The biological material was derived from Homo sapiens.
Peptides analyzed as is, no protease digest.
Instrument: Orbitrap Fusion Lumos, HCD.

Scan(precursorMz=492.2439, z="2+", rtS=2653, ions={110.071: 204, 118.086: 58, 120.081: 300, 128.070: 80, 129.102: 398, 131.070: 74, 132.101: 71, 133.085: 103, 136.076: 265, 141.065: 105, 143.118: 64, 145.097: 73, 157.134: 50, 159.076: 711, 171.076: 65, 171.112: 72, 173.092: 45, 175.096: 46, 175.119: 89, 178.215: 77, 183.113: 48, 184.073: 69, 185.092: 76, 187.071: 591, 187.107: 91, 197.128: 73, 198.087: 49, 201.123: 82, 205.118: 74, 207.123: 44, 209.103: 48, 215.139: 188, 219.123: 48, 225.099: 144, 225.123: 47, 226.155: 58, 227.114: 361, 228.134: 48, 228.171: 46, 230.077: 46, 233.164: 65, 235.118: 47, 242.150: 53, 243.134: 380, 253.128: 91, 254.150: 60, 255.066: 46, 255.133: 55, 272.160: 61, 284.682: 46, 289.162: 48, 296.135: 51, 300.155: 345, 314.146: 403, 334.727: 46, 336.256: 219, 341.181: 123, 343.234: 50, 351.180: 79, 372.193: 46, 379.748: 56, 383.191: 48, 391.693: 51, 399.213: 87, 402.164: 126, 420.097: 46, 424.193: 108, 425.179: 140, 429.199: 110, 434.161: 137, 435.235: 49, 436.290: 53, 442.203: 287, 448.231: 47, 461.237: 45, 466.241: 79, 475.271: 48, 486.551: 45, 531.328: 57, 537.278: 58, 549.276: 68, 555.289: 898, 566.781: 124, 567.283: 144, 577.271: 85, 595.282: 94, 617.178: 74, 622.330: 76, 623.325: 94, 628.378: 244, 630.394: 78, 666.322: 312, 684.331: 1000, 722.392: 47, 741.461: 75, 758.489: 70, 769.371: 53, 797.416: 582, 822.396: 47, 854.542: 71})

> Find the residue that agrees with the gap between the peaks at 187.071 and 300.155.
The step is 113.084; leucine or isoleucine (L/I) has residue mass 113.084 and matches it.

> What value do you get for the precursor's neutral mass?
With 1.00728 as the proton mass, (m/z − 1.00728) × 2 = 982.473 Da.

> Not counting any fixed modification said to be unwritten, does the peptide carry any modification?
No modification to report.

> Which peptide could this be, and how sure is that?
DALELQSHA
Certainty: 99%
Could also be: none close

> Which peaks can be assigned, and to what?
110.071 (immonium H) | 159.076 (a2) | 187.071 (b2) | 209.103 (y2-H2O) | 215.139 (internal-LE-CO) | 225.099 (internal-SH) | 225.123 (internal-LE-H2O) | 227.114 (y2) | 242.150 (internal-LQ) | 243.134 (internal-LE) | 272.160 (a3) | 296.135 (y3-H2O) | 300.155 (b3) | 314.146 (y3) | 399.213 (y7++) | 424.193 (y4-H2O) | 425.179 (y4-NH3) | 429.199 (b4) | 442.203 (y4) | 466.241 (internal-LQSH) | 537.278 (y5-H2O) | 555.289 (y5) | 666.322 (y6-H2O) | 684.331 (y6) | 797.416 (y7)